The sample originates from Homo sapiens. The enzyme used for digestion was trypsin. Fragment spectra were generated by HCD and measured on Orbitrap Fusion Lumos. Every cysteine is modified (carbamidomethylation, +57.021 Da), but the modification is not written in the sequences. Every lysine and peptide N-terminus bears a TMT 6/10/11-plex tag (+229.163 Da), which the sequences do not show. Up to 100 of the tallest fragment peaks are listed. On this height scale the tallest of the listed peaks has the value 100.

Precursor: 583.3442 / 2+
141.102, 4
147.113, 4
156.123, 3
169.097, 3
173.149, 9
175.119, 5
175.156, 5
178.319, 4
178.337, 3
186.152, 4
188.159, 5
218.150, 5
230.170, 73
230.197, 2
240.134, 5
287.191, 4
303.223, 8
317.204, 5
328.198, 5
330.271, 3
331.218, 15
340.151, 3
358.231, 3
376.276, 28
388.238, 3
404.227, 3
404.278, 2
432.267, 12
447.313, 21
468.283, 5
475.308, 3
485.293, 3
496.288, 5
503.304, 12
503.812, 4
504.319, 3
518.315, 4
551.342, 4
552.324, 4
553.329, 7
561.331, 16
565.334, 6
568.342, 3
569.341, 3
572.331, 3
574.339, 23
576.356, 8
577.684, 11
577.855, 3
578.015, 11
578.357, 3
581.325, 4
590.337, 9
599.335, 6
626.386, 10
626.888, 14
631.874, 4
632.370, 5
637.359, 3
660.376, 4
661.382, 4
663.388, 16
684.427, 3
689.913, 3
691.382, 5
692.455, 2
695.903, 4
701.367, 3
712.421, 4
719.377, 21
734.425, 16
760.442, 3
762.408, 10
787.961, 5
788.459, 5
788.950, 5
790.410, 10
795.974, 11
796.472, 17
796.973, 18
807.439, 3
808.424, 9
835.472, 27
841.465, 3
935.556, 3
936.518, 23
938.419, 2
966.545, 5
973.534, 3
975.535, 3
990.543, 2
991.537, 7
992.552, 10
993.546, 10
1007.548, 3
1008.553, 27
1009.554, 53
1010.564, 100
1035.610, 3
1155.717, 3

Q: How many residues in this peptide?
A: 7 residues.

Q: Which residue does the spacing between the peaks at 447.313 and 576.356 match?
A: Delta = 129.043; match: glutamate (E) (residue mass 129.043).

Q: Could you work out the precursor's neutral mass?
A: Taking the proton mass 1.00728 off the m/z and then multiplying by 2 gives 1164.674 Da.

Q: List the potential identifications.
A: TTASEAK [99%]

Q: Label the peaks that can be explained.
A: y1 +K (376.276), y2 +A (447.313), y3 +E (576.356), y4 +S (663.388), y5 +A (734.425), y6 +T (835.472), b1 +T (331.218), b2 +T (432.267), b3 +A (503.304), b4 +S (590.337), b5 +E (719.377), b6 +A (790.410), b3-18 (485.293), b5-18 (701.367), a1 (303.223), a3 (475.308), a5 (691.382), precursor-18^2 (574.339), intact tag (230.170)